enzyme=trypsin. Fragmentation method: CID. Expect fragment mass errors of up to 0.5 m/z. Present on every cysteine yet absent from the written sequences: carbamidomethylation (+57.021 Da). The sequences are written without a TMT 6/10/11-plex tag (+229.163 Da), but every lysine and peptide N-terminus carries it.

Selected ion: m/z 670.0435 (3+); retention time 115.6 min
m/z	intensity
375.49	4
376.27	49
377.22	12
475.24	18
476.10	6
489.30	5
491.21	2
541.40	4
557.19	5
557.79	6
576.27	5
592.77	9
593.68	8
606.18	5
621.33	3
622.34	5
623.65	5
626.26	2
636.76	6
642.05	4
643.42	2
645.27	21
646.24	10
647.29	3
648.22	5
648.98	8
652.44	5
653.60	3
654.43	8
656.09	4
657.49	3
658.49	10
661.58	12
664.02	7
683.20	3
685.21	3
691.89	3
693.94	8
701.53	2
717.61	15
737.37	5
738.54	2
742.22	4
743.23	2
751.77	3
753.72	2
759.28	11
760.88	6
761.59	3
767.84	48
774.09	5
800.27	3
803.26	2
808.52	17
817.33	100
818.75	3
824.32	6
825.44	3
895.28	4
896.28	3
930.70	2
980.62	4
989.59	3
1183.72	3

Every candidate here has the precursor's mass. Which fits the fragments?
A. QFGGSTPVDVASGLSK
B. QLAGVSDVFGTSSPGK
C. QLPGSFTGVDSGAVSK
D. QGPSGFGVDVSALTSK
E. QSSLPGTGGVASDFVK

E, namely QSSLPGTGGVASDFVK.

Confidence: near certain
Peaks accounted for:
- y1, 376.27
- y1 13C, 377.22
- y2, 475.24
- y2 13C, 476.10
- b11²⁺, 592.77
- y3, 622.34
- b4, 645.27
- b4 13C, 646.24
- b13²⁺, 693.94
- y4, 737.37
- y4 13C, 738.54
- b5, 742.22
- b14²⁺, 767.84
- b15²⁺, 817.33
- y5, 824.32
- y5 13C, 825.44
- y6, 895.28